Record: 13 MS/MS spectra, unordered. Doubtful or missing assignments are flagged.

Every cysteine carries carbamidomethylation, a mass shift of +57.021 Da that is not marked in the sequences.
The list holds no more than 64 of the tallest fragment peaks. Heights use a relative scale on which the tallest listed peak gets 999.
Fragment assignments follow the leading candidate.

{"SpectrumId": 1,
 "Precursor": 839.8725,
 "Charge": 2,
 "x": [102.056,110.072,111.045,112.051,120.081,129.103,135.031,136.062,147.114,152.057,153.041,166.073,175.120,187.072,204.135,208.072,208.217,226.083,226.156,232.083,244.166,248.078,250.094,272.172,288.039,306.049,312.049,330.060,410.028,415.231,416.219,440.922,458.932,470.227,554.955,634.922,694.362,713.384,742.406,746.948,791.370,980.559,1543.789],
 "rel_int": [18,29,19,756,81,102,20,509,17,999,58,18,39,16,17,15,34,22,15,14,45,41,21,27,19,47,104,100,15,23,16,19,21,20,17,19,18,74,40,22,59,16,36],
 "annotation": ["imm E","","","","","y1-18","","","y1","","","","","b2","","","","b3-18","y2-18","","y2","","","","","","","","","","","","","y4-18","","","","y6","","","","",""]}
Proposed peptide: DAGGET[+79.9663]SPAVPKDEPK at M+1 45% / DAGGETS[+79.9663]PAVPKDEPK at M+1 40%
The fragments leave the site open.
Protein: Dihydrolipoyllysine-residue acetyltransferase component of pyruvate dehydrogenase complex, mitochondrial (mrp-3, P20285)

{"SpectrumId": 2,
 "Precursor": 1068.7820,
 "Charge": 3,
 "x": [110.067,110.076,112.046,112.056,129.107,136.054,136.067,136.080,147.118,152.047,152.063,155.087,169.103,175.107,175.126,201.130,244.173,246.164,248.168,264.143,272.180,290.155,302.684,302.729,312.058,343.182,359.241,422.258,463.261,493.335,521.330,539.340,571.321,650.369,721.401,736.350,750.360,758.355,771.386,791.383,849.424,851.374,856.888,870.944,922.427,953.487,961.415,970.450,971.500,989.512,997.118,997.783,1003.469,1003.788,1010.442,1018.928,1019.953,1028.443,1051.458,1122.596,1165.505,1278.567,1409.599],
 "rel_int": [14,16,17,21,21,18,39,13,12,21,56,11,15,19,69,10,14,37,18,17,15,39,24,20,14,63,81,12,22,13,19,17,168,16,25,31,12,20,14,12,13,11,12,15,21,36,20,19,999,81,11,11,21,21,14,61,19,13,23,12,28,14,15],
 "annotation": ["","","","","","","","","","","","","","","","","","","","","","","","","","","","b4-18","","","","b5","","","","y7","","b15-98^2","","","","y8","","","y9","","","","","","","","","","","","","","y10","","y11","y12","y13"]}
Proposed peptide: VPSRVPS[+79.9663]SVGEEGDHT[+79.9663]MINEADGSESQTK at M+1 25% / VPS[+79.9663]RVPSSVGEEGDHT[+79.9663]MINEADGSESQTK at M+1 20% / VPSRVPSS[+79.9663]VGEEGDHT[+79.9663]MINEADGSESQTK at M+1 20% / VPSRVPS[+79.9663]S[+79.9663]VGEEGDHTMINEADGSESQTK at M+1 10%
The fragments leave the site open.

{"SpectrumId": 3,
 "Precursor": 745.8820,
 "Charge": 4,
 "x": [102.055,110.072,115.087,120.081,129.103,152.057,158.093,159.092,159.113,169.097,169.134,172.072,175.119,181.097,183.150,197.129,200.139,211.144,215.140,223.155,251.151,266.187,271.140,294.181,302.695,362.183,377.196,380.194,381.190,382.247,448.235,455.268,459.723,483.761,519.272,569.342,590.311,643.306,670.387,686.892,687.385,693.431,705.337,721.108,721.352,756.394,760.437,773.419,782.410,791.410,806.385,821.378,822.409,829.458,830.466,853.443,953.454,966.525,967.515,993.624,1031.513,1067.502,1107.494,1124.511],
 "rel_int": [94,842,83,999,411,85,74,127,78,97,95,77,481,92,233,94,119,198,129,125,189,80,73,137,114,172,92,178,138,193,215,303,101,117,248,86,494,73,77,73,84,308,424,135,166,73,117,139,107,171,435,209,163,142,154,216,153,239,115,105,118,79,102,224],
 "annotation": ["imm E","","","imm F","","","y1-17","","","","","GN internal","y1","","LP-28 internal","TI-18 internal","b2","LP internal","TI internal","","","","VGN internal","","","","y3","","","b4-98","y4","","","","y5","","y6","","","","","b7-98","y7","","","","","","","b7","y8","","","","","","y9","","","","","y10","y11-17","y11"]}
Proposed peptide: KAS[+79.9663]LPTIPIKAEGGEALVGNFTDAAAAMR at M+1 90% / KASLPT[+79.9663]IPIKAEGGEALVGNFTDAAAAMR at M+1 10%
The fragments leave the site open.
Theoretical neutral mass: 2978.4937 Da | Protein: Uncharacterized protein (NCU05950, Q7S2C8)

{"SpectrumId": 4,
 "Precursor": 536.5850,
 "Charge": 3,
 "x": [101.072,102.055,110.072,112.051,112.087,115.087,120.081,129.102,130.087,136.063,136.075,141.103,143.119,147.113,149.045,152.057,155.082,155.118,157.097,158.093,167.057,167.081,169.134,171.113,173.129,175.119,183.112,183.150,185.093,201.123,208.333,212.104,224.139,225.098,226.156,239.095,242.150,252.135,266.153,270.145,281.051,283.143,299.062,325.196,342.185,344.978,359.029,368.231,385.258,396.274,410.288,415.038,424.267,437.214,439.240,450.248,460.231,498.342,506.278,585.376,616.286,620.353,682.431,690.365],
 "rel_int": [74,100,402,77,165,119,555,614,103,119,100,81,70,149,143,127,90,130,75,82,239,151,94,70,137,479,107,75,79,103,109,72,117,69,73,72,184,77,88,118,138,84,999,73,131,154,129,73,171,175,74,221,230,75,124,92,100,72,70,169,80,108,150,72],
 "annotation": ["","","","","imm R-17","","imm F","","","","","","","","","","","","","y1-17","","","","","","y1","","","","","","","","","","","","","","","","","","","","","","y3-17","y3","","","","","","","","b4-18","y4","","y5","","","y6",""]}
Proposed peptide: RFSSS[+79.9663]S[+79.9663]LPSLPLR at M+1 20% / RFS[+79.9663]SSS[+79.9663]LPSLPLR at M+1 15% / RFSS[+79.9663]S[+79.9663]SLPSLPLR at M+1 15% / RFSS[+79.9663]SS[+79.9663]LPSLPLR at M+1 15%
The fragments leave the site open.

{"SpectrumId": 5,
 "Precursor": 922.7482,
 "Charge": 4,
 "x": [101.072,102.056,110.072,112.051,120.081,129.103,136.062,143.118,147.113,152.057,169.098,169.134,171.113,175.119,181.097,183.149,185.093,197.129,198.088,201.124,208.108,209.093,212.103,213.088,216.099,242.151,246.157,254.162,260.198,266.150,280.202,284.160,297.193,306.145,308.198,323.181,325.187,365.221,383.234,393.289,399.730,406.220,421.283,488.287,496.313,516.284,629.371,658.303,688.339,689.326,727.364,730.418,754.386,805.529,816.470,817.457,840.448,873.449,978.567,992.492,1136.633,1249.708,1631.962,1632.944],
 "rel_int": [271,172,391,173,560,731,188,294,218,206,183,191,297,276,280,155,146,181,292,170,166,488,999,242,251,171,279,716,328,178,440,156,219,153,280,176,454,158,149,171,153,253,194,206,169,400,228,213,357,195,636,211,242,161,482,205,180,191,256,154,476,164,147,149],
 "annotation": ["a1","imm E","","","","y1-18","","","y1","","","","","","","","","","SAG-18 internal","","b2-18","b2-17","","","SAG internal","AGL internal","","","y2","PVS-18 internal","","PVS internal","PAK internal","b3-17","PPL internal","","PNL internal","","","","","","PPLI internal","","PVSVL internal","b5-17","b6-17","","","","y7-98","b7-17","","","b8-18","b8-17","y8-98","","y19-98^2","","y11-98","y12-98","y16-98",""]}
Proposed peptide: QPPPLITSLQSAGLETPNLPVSVLPAKLPS[+79.9663]EGDLK at M+1 55%

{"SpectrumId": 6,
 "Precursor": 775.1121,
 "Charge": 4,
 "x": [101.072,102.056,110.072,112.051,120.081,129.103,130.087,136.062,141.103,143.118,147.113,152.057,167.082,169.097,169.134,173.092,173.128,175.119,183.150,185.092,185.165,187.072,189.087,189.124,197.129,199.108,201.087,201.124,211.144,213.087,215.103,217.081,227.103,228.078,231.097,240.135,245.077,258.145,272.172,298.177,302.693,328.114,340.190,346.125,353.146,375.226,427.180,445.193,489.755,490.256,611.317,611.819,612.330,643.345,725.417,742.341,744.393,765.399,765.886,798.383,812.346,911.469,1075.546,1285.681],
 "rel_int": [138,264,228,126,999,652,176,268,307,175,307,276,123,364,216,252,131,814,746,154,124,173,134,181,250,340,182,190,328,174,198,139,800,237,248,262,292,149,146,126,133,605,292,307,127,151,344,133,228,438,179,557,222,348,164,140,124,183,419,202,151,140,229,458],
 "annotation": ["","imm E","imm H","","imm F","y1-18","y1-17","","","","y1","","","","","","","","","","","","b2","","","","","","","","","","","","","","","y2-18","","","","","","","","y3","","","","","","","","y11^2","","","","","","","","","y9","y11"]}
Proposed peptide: STSS[+79.9663]VDAEAPEIVDETVPLSESFHIVEK at M+2 25% / STS[+79.9663]SVDAEAPEIVDETVPLSESFHIVEK at M+2 20% / STSSVDAEAPEIVDET[+79.9663]VPLSESFHIVEK at M+2 10%
The fragments leave the site open.

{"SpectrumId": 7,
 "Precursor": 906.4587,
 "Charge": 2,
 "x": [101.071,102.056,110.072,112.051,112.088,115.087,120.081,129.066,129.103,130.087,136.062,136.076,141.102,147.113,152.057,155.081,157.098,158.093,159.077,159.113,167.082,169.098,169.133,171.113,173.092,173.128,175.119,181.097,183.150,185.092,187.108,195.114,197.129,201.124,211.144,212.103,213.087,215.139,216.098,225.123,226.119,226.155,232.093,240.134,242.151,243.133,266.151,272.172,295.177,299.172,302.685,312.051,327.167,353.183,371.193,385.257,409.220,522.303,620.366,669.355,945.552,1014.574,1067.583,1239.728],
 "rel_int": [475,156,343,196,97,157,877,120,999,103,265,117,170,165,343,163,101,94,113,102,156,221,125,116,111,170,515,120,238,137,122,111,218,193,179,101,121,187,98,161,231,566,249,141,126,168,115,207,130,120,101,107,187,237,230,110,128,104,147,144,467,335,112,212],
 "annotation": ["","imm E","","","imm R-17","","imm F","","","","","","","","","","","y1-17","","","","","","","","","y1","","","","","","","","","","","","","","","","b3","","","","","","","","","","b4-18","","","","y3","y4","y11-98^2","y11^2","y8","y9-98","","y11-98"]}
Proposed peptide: SGSLEPKS[+79.9663]PVNILSFR at M+1 90%
Theoretical neutral mass: 1809.9026 Da | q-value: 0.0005 | Protein: Uncharacterized protein (NCU01908, Q7SH98)

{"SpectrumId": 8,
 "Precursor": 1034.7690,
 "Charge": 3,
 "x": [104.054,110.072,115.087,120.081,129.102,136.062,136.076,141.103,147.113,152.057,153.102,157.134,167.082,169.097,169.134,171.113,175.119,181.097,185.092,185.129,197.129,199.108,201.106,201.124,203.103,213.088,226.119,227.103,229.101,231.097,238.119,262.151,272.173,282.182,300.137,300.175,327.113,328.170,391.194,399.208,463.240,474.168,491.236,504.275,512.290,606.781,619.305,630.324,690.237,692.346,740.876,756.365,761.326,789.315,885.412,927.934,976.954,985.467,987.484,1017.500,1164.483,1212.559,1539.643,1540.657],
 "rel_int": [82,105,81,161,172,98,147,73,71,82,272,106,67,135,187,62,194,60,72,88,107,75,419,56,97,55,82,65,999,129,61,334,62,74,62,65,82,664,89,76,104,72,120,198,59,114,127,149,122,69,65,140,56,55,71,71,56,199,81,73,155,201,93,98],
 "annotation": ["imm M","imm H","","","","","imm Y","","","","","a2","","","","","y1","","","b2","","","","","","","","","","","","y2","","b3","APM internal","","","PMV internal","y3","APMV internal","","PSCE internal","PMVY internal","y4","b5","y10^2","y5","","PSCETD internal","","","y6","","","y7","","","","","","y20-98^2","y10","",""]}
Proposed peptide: IAPMVYPSCETDVES[+79.9663]EPETEHDLESR at M+2 65% / IAPMVYPS[+79.9663]CETDVESEPETEHDLESR at M+2 20% / IAPMVYPSCET[+79.9663]DVESEPETEHDLESR at M+2 10%
The fragments leave the site open.
Protein: Glucan 1, 4-alpha-glucosidase (NCU03685, V5IM10)

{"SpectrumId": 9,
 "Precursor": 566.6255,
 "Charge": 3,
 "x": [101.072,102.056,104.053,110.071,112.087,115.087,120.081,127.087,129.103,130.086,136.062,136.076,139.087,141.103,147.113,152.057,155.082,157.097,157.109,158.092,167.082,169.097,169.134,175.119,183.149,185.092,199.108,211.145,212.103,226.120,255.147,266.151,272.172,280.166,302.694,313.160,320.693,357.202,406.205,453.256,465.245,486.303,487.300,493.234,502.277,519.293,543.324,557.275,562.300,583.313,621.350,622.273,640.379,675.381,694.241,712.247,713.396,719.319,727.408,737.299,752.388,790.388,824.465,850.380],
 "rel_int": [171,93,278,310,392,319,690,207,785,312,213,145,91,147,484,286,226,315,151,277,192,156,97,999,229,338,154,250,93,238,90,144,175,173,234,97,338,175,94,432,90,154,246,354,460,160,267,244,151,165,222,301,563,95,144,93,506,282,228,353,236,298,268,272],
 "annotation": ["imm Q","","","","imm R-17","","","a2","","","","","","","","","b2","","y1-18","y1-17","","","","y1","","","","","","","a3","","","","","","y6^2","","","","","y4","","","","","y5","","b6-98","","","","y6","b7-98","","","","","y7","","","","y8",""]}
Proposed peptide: GPQS[+79.9663]PLLTPSPGPLTR 80% / GPQSPLLT[+79.9663]PSPGPLTR 15%
The fragments leave the site open.
Protein: UDP-glucose 6-dehydrogenase (NCU08228, Q7S3L5)

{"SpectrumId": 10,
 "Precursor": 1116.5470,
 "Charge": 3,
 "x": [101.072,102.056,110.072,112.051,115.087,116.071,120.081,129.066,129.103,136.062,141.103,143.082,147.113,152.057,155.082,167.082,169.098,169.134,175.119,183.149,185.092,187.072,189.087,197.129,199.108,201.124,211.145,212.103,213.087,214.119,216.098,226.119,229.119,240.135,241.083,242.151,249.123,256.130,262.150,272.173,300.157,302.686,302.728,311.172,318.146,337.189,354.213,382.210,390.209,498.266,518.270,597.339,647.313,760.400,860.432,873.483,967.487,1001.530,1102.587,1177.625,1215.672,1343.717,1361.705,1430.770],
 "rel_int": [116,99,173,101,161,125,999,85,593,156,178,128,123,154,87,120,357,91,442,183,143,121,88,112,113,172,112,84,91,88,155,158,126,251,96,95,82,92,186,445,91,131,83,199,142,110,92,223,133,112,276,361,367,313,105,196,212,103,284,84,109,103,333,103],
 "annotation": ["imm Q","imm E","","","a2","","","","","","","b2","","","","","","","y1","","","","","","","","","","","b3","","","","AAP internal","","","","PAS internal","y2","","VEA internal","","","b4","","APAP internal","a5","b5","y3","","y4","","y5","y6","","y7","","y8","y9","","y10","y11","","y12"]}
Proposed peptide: AAAPAPASTAS[+79.9663]PSSGNVEASLSQITQLLEQQSR 50% / AAAPAPAS[+79.9663]TASPSSGNVEASLSQITQLLEQQSR 20% / AAAPAPAST[+79.9663]ASPSSGNVEASLSQITQLLEQQSR 10% / AAAPAPASTASPSSGNVEAS[+79.9663]LSQITQLLEQQSR 10%
The fragments leave the site open.
Protein: Coronin (crn, Q7RXM4)

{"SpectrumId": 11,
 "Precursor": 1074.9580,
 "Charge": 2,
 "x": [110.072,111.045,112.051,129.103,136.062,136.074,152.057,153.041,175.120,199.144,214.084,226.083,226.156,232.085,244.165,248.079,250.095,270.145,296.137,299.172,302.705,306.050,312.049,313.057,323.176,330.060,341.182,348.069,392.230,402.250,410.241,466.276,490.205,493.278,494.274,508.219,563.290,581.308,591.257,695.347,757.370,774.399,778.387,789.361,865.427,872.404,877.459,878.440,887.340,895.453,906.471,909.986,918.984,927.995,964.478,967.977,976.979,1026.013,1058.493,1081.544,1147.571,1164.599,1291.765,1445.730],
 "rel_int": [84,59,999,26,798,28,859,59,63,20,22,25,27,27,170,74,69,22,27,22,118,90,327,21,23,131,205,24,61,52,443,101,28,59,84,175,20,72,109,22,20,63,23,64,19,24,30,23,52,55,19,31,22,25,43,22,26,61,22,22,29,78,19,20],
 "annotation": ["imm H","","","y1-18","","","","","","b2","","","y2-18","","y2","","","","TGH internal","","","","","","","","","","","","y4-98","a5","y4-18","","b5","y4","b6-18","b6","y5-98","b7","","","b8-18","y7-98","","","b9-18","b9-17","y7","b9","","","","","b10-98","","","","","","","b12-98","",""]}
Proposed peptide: VVTGHSNTVS[+79.9663]VTPTT[+79.9663]PS[+79.9663]PK 55% / VVTGHSNTVSVT[+79.9663]PTT[+79.9663]PS[+79.9663]PK 40%
The fragments leave the site open.
Protein: Development and carotenogenesis control-1 protein (dcc-1, Q7SFA8)

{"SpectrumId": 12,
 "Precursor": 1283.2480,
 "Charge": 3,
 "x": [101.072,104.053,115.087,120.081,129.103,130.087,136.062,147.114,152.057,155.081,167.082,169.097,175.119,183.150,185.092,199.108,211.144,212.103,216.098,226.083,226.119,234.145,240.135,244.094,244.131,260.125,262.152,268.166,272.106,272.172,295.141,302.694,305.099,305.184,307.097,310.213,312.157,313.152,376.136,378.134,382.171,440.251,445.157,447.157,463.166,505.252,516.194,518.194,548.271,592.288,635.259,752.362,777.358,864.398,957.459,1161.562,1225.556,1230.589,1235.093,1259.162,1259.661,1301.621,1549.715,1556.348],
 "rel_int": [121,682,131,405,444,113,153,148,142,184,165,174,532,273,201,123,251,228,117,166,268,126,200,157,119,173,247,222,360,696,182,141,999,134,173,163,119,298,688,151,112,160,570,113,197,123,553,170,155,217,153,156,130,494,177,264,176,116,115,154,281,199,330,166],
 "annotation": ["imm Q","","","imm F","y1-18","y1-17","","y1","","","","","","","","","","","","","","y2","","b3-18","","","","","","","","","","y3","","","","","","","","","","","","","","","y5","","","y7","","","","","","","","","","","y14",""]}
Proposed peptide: SSSAGGGGGNVQFGGPLGGS[+79.9663]PVDKFPNLNTEEGFNEASK at M+1 40% / S[+79.9663]SSAGGGGGNVQFGGPLGGSPVDKFPNLNTEEGFNEASK at M+1 5% / SSS[+79.9663]AGGGGGNVQFGGPLGGSPVDKFPNLNTEEGFNEASK at M+1 5%
The fragments leave the site open.

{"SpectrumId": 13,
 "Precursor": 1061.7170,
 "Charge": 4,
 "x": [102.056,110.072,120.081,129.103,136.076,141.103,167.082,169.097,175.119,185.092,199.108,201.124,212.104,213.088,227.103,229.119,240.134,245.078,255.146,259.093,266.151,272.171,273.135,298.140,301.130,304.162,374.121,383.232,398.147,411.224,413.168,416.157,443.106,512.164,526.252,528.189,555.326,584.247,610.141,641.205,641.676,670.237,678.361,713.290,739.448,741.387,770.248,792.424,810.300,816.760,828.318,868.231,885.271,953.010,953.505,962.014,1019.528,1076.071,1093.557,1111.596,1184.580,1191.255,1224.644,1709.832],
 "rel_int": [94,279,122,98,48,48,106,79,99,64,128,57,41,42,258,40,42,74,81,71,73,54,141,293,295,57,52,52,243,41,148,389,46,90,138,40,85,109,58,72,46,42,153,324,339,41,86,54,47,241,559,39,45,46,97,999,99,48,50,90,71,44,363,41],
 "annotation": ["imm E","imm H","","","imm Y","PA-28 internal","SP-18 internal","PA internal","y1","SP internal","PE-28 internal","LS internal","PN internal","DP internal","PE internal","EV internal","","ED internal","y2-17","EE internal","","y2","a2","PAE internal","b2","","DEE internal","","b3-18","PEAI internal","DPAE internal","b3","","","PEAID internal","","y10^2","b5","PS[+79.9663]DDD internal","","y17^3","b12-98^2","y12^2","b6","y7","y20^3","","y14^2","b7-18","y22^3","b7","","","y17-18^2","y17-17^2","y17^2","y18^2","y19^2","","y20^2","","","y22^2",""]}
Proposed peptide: HYDPAEDPS[+79.9663]DDDEEVPEAIDPNKIDMDRVDGLSPLPR at M+2 90%
Theoretical neutral mass: 4240.8420 Da | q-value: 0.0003 | Protein: Glc8 protein (NCU08859, V5ILS5)

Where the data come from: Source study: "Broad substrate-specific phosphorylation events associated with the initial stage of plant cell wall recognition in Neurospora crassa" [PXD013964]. Source organism: Neurospora crassa. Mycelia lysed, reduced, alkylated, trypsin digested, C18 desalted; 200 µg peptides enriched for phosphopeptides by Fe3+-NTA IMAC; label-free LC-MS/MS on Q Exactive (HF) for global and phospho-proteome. Cleaved with trypsin.